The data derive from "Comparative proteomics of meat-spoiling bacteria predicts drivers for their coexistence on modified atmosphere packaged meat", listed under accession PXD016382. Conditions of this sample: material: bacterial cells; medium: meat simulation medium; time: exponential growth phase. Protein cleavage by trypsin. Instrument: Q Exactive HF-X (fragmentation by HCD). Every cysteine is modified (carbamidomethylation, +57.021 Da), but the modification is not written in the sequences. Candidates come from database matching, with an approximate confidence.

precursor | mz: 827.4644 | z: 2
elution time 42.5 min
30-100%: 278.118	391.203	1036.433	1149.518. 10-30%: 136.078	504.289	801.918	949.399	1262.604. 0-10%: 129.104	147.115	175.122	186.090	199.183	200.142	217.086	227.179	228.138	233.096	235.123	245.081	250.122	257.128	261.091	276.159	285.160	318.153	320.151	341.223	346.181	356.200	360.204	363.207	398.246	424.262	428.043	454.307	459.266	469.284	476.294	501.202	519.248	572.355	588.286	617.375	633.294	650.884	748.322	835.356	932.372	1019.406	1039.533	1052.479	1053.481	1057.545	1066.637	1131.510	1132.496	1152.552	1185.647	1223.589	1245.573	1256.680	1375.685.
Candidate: GQVLAKPGTITPHTSF
ID confidence: fair
Explained peaks: 588.286: y5, 1057.545: y10, 1185.647: y11, 1256.680: y12, 186.090: b2, 285.160: b3, 398.246: b4, 469.284: b5, 1066.637: b11, 650.884: b13++, 1039.533: y10-H2O